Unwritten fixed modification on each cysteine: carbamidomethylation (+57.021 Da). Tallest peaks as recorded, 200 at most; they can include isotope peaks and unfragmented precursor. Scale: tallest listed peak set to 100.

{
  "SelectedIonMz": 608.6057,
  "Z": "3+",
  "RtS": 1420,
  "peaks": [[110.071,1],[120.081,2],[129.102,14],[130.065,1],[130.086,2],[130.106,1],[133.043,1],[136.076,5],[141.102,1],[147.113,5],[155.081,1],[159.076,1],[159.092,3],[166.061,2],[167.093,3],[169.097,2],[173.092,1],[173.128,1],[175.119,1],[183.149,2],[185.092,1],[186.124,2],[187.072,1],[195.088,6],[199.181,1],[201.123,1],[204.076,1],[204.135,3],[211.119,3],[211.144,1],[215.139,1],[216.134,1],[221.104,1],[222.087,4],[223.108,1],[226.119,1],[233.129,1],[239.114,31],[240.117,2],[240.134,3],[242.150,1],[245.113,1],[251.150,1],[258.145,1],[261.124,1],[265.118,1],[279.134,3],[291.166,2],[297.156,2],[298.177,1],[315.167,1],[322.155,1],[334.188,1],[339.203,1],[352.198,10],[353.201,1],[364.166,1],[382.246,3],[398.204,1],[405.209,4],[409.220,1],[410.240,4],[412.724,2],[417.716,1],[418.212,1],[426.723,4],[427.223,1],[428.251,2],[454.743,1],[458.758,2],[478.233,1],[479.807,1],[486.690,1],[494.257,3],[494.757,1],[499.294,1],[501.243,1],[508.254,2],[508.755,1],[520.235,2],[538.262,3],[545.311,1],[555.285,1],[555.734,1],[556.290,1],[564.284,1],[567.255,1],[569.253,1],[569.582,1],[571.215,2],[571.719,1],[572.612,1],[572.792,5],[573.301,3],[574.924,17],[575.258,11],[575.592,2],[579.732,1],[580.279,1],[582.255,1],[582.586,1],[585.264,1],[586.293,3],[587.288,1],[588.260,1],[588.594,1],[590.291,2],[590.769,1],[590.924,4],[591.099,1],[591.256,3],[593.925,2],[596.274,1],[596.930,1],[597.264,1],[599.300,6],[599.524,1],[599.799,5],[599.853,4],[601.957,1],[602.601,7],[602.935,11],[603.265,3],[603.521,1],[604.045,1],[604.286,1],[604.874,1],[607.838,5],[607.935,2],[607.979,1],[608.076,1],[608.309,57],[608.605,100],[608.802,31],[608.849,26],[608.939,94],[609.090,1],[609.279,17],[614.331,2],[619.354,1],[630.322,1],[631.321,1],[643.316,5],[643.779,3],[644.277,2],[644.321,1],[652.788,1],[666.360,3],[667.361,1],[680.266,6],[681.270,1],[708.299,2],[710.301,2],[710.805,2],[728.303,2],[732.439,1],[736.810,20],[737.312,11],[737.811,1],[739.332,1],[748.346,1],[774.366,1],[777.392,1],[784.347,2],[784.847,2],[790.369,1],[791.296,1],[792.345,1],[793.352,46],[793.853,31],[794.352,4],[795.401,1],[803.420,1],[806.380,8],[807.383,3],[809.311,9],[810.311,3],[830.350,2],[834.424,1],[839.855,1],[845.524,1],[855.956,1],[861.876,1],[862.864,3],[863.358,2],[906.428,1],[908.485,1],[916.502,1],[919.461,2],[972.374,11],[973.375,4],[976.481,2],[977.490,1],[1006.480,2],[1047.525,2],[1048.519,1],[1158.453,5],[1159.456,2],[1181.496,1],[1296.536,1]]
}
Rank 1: THLGEKWYECDNSGK (confidence 99%)
Mods: only the fixed ones | Molecular formula: C78H114N22O27S | Calculated monoisotopic mass: 1822.7944 Da | Observed mass: 1822.795 Da | Residues whose order the peaks leave open: none
Interpreted peaks: y_1 +K (147.113), y_2 +G (204.135), y_3 +S (291.166), y_4 +N (405.209), y_5 +D (520.235), y_6 +C (680.266), y_7 +E (809.311), y_8 +Y (972.374), y_8(2+) (486.690), y_9 +W (1158.453), y_9(2+) (579.732), y_10(2+) +K (643.779), y_11(2+) +E (708.299), y_12(2+) +G (736.810), y_13(2+) +L (793.352), y_14(2+) +H (861.876), y_14(3+) (574.924), b_2 +TH (239.114), b_3 +L (352.198), b_4 +G (409.220), b_5 +E (538.262), b_6 +K (666.360), b_7(2+) +W (426.723), b_8(2+) +Y (508.254), b_10(2+) +EC (652.788), b_11(2+) +D (710.301), y_1-H2O (129.102), y_1-NH3 (130.086), y_2-H2O (186.124), y_7-H2O (791.296), y_9-NH3(2+) (571.215), y_12-NH3(2+) (728.303), y_13-H2O(2+) (784.347), b_2-H2O (221.104), b_3-H2O (334.188), b_7-H2O (834.424), b_7-H2O(2+) (417.716), b_7-NH3(2+) (418.212), b_14-H2O(2+) (830.350), a_2 (211.119), parent-H2O(3+) (602.601), parent-NH3(3+) (602.935), parent(3+) (608.605), int GE-CO (159.076), int GE (187.072), int EK-H2O (240.134), int HL (251.150), int EK (258.145), int GEK-H2O (297.156), int GEK (315.167), int LGEK (428.251), int GEKW (501.243), imm(H) (110.071), imm(C(cam)) (133.043), imm(Y) (136.076), imm(W) (159.092), y_1-H2O iso1 (130.106), b_2 iso1 (240.117), b_3 iso1 (353.201), b_7(2+) iso1 (427.223), b_8(2+) iso1 (508.755), y_9-NH3(2+) iso1 (571.719), y_14(3+) iso1 (575.258), y_14(3+) iso2 (575.592), parent-NH3(3+) iso1 (603.265), parent(3+) iso1 (608.939), parent(3+) iso2 (609.279), y_10(2+) iso1 (644.277), b_6 iso1 (667.361), y_6 iso1 (681.270), b_11(2+) iso1 (710.805), y_12(2+) iso1 (737.312), y_12(2+) iso2 (737.811), y_13-H2O(2+) iso1 (784.847), y_13(2+) iso1 (793.853), y_13(2+) iso2 (794.352), y_7 iso1 (810.311), y_8 iso1 (973.375), y_9 iso1 (1159.456)

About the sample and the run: Experimental condition: run type: standard. Which fragmentation method? HCD. Source: synthetic peptides.